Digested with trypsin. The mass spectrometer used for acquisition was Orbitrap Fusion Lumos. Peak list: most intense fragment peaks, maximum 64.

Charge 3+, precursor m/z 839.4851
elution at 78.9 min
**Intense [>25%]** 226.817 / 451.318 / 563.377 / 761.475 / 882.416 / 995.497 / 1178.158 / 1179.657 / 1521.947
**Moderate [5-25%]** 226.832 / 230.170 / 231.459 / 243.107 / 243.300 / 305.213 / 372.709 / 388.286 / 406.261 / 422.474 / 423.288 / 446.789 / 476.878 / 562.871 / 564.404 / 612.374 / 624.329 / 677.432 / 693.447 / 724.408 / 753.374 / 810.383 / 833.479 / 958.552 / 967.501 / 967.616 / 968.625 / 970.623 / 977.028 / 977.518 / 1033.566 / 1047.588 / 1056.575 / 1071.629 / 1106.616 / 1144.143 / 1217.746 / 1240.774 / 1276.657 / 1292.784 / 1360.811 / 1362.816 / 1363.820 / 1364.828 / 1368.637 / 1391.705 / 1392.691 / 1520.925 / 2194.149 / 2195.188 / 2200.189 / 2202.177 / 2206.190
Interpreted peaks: 451.318 y1 +K[+304.2071], 564.404 y2 +L, 693.447 y3 +E, 563.377 y4^2+ +K[+304.2071], 1240.774 y5 +D, 677.432 y6^2+ +L, 1521.947 y8 +PA, 761.475 y8^2+, 406.261 b1 +[+304.2071]-T, 624.329 b2 +W[+31.9898], 753.374 b3 +E, 882.416 b4 +E, 995.497 b5 +I, 1391.705 b9, 977.028 b11^2+ +K[+304.2071]E, 1033.566 b12^2+ +L, 612.374 y5-NH3^2+, 1047.588 y12-NH3^2+, 967.501 a5, 833.479 precursor-H2O^3+, 958.552 int(PALDK[+304.2071]E), 305.213 whole tag
Matches:
1. [+304.2071]-TW[+31.9898]EEIPALDK[+304.2071]ELK[+304.2071], 0.90
Calculated monoisotopic mass: 2515.4355 Da
Matched intensity: 45%
Bonds covered: 11 of 12
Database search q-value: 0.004
Protein match: Maltose/maltodextrin-binding periplasmic protein (malE, P0AEX9)
Residues: 154-166
Taxon: Escherichia coli
Measured neutral mass: 2515.433 Da
Residues whose order the peaks leave open: P6-A7